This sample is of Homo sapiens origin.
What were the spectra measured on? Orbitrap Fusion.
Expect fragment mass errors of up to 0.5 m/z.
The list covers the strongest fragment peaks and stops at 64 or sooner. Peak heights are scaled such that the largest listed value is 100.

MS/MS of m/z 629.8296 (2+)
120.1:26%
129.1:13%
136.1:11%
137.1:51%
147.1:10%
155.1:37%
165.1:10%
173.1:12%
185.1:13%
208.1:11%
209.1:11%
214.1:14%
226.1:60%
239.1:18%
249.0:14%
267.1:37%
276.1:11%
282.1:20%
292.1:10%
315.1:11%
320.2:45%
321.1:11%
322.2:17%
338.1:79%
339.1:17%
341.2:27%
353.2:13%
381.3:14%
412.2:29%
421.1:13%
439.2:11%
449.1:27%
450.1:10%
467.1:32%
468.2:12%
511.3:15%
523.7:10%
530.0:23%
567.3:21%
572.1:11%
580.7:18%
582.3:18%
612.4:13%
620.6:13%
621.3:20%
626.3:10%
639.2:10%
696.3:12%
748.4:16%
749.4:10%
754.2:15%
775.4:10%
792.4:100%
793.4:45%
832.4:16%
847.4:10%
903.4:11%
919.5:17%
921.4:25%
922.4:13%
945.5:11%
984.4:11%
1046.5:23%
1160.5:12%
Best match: EAHEPLAVADAK(+8)
Confidence: confident
PTMs: a heavy SILAC label on K12 | Chemical formula: C48[13C]6H87N13[15N]2O19 | Theoretical neutral mass: 1257.6445 Da | Mass error: +0.1 ppm | Protein: Nucleolar protein 58 (NOP58, Q9Y2X3) | Protein's organism: Homo sapiens | Neutral mass: 1257.645 Da
Peak assignments: 155.1 y1, 226.1 y2, 341.2 y3, 412.2 y4, 511.3 y5, 582.3 y6, 792.4 y8, 921.4 y9, 530.0 y10(2+), 338.1 b3, 467.1 b4, 748.4 b7, 847.4 b8, 137.1 y1-18, 208.1 y2-18, 209.1 y2-17, 775.4 y8-17, 903.4 y9-18, 320.2 b3-18, 449.1 b4-18, 173.1 a2, 439.2 a4, 620.6 p-18(2+), 450.1 b4-18 13C, 468.2 b4 13C, 793.4 y8 13C, 922.4 y9 13C